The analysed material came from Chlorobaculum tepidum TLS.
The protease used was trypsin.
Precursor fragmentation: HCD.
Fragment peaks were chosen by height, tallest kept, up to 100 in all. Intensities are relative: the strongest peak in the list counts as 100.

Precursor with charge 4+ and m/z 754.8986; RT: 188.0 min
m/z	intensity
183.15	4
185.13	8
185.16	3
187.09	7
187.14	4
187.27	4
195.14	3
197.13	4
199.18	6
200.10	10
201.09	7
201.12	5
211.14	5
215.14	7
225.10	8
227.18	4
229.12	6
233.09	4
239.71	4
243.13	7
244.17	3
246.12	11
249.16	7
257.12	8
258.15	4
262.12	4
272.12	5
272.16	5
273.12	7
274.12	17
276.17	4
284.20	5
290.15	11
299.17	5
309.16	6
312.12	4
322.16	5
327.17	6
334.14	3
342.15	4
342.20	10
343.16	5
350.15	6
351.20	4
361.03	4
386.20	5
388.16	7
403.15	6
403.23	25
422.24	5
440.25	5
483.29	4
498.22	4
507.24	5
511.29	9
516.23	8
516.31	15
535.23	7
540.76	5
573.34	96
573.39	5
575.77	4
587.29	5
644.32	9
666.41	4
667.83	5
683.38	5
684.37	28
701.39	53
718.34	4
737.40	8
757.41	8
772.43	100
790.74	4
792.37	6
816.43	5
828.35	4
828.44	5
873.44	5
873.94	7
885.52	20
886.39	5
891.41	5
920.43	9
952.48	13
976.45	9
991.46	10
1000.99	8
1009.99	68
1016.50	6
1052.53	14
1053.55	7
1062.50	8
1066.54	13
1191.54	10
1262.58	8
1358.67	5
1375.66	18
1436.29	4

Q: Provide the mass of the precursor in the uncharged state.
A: Taking the proton mass 1.00728 off the m/z and then multiplying by 4 gives 3015.565 Da.

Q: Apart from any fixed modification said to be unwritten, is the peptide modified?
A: Nope.

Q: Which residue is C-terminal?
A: Residue: arginine (R).

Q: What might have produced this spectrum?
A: SWNFKEQAAEALKLTADDLLAQGIIDR
Estimated probability: 99%

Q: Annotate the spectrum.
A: internal AL = 185.13; internal LT-CO = 187.14; internal LT-H2O = 197.13; internal LL-CO = 199.18; internal QA = 200.10; internal AE = 201.09; internal DL-CO = 201.12; internal LT = 215.14; internal LL = 227.18; internal DL = 229.12; a2 = 246.12; internal AQG = 257.12; internal KE = 258.15; internal NF = 262.12; internal AAE = 272.12; y2-NH3 = 273.12; b2 = 274.12; internal FK = 276.17; internal GII = 284.20; y2 = 290.15; internal QGI = 299.17; y6-H2O 2+ = 342.20; internal AAEA = 343.16; y6 2+ = 351.20; y3-NH3 = 386.20; b3 = 388.16; internal TADD = 403.15; y3 = 403.23; a4 = 507.24; y4 = 516.31; b4 = 535.23; y5 = 573.34; y6-H2O = 683.38; y6-NH3 = 684.37; y6 = 701.39; y14 2+ = 757.41; y7 = 772.43; b6 = 792.37; y8 = 885.52; b7 = 920.43; b17 2+ = 952.48; b8 = 991.46; b18-H2O 2+ = 1000.99; b18 2+ = 1009.99; b9 = 1062.50; b19 2+ = 1066.54; b10 = 1191.54; b11 = 1262.58; b12 = 1375.66